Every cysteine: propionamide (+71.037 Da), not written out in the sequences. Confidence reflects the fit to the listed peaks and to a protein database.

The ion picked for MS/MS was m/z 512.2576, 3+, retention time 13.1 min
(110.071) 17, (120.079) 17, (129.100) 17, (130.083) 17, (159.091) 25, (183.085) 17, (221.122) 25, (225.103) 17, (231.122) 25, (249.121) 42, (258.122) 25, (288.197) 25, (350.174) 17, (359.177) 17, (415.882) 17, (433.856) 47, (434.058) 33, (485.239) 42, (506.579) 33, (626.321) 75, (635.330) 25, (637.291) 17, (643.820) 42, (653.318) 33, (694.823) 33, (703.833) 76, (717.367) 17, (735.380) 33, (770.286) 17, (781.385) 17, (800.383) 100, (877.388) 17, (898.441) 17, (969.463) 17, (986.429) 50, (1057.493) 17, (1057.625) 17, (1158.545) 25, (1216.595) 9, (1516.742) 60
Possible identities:
#1 KTFTAWCNSHLR - 0.99
Modified residues: only the fixed ones; Elemental formula: C68H103N21O18S; Calculated monoisotopic mass: 1533.7511 Da; Measured neutral mass: 1533.751 Da; Order not shown by the fragments: A5-W6, C7-H10, L11-R12
What each peak is:
(110.071) 17 (H immonium), (120.079) 17 (F immonium), (129.100) 17 (unassigned), (130.083) 17 (unassigned), (159.091) 25 (W immonium), (183.085) 17 (unassigned), (221.122) 25 (unassigned), (225.103) 17 (unassigned), (231.122) 25 (b(4)-NH3++), (249.121) 42 (internal TF), (258.122) 25 (internal AW), (288.197) 25 (y(2)), (350.174) 17 (unassigned), (359.177) 17 (unassigned), (415.882) 17 (unassigned), (433.856) 47 (unassigned), (434.058) 33 (unassigned), (485.239) 42 (unassigned), (506.579) 33 (precursor-NH3+++), (626.321) 75 (unassigned), (635.330) 25 (unassigned), (637.291) 17 (unassigned), (643.820) 42 (unassigned), (653.318) 33 (y(10)++), (694.823) 33 (y(11)-H2O++), (703.833) 76 (y(11)++), (717.367) 17 (b(6)-H2O), (735.380) 33 (b(6)), (770.286) 17 (unassigned), (781.385) 17 (unassigned), (800.383) 100 (y(6)), (877.388) 17 (unassigned), (898.441) 17 (unassigned), (969.463) 17 (unassigned), (986.429) 50 (unassigned), (1057.493) 17 (y(8)), (1057.625) 17 (unassigned), (1158.545) 25 (y(9)), (1216.595) 9 (unassigned), (1516.742) 60 (unassigned)

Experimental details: The origin of the sample is Dicentrarchus labrax. Experimental condition: run type: pooled QC. Protease: trypsin. Mass spectrometer: TripleTOF 5600.